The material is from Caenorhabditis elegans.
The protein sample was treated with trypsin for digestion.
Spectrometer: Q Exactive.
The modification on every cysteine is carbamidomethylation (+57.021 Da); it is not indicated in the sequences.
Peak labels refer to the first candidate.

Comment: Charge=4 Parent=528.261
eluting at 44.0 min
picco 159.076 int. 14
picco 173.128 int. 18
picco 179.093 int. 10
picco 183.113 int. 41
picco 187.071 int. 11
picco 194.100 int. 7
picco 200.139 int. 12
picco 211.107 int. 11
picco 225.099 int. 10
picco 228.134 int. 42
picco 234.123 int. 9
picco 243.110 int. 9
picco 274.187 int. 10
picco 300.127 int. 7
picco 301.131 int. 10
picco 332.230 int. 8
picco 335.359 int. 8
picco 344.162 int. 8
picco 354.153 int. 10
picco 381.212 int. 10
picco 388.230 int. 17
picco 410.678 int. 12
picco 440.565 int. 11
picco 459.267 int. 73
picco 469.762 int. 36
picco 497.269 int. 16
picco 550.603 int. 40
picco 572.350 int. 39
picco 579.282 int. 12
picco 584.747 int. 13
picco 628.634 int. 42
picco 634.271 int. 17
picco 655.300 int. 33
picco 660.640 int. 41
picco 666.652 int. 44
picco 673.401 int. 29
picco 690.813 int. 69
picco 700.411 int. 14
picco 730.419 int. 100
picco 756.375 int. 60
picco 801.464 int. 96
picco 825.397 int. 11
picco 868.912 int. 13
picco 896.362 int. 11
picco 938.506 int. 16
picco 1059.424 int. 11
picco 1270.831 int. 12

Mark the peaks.
274.187 y2, 388.230 y3, 459.267 y4, 572.350 y5, 673.401 y6, 730.419 y7, 801.464 y8, 938.506 y9, 469.762 y9^2, 756.375 y14^2, 579.282 y16^3, 228.134 b2, 655.300 b11^2, 690.813 b12^2, 211.107 b2-17, 200.139 a2, 159.076 int. GT, 225.099 int. SH, 301.131 int. YH

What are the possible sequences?
LNFSHGSHEYHAGTIANVR
Probability: 99%

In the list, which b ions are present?
b2, b11 and b12.

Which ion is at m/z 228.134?
Peak at m/z 228.134, assigned b2: the first 2 residues (LN), charge 1+.